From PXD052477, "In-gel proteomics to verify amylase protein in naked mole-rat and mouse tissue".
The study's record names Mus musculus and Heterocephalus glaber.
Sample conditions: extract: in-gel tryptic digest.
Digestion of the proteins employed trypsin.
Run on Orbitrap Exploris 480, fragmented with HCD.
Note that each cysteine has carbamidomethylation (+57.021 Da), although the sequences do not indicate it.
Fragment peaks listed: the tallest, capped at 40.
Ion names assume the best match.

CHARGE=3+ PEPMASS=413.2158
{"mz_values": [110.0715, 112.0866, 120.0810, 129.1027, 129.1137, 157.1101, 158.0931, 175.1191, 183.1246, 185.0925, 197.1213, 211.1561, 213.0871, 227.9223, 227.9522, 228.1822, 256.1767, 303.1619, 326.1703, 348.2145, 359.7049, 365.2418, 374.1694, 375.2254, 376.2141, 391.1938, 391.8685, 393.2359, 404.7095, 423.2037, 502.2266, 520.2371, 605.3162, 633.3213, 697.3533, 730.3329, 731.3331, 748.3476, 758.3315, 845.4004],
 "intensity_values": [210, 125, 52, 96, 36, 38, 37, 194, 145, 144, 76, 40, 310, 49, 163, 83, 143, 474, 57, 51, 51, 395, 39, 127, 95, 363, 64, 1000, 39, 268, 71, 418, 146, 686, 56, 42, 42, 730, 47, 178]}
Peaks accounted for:
* 175.1191 = y1
* 391.1938 = y3
* 520.2371 = y4
* 633.3213 = y5
* 748.3476 = y6
* 845.4004 = y7
* 423.2037 = y7++
* 256.1767 = b2
* 393.2359 = b3
* 197.1213 = b3++
* 605.3162 = b5
* 303.1619 = b5++
* 359.7049 = b6++
* 157.1101 = y1-H2O
* 158.0931 = y1-NH3
* 374.1694 = y3-NH3
* 502.2266 = y4-H2O
* 730.3329 = y6-H2O
* 120.0810 = b2-NH3++
* 375.2254 = b3-H2O
* 129.1137 = a1
* 228.1822 = a2
* 365.2418 = a3
* 185.0925 = PD-CO internal
* 213.0871 = PD internal
* 326.1703 = PDL internal
* 110.0715 = immonium H
* 112.0866 = immonium R-NH3
Best match: RVHPDLESER (secure)
Modifications: none; Molecular formula: C51H84N18O18; Mass error: +3.6 ppm; Bond coverage: 7 of 9; Protein: Acyl-coenzyme A oxidase (Acox2, A0AAX6Q463); Position in protein: 17-26; Taxon: Heterocephalus glaber; Precursor neutral mass: 1236.626 Da; Residues whose order the peaks leave open: R1-V2, S8-E9